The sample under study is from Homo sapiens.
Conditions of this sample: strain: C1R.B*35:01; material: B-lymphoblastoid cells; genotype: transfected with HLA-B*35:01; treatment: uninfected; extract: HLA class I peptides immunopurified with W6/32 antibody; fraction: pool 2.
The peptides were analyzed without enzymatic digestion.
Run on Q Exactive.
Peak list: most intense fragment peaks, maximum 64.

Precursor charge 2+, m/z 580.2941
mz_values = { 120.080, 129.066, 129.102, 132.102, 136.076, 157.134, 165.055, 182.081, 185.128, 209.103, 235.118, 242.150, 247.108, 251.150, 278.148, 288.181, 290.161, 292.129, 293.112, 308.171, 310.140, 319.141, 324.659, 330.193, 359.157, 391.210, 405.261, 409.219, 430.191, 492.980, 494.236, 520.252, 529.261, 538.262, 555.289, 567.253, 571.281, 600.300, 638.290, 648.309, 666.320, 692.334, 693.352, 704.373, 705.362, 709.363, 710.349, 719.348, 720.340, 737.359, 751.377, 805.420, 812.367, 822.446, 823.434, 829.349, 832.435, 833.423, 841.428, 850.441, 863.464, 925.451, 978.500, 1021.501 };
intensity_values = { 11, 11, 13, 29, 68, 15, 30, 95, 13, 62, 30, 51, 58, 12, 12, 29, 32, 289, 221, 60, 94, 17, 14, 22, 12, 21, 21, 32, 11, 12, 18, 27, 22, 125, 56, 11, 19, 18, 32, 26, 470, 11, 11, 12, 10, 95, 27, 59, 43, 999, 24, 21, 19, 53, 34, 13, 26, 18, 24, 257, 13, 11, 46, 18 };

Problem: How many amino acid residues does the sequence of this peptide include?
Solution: Residues: 10.

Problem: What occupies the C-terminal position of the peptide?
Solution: Tyrosine, written Y.

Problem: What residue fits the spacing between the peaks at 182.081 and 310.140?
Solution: The spacing comes out at 128.059. That corresponds to glutamine (Q), residue mass 128.059.

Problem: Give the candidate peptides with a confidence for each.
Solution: HAVTEQAIQY
Confidence: secure, 99%

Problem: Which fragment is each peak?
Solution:
m/z 136.076: immonium Y
m/z 157.134: int AI-CO
m/z 182.081: y1
m/z 185.128: int AI
m/z 209.103: b2
m/z 242.150: int IQ
m/z 290.161: b3-H2O
m/z 292.129: y2-H2O
m/z 293.112: y2-NH3
m/z 308.171: b3
m/z 310.140: y2
m/z 324.659: b6-H2O++
m/z 359.157: int TEQ
m/z 391.210: b4-H2O
m/z 409.219: b4
m/z 430.191: int TEQA
m/z 520.252: b5-H2O
m/z 538.262: b5
m/z 571.281: prec-H2O++
m/z 648.309: b6-H2O
m/z 666.320: b6
m/z 709.363: a7
m/z 719.348: b7-H2O
m/z 737.359: b7
m/z 822.446: a8
m/z 832.435: b8-H2O
m/z 833.423: b8-NH3
m/z 850.441: b8
m/z 978.500: b9

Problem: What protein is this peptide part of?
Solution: Protein phosphatase Mn(2+)-dependent 1K (PPM1K, Q8N3J5), residues 324 to 333.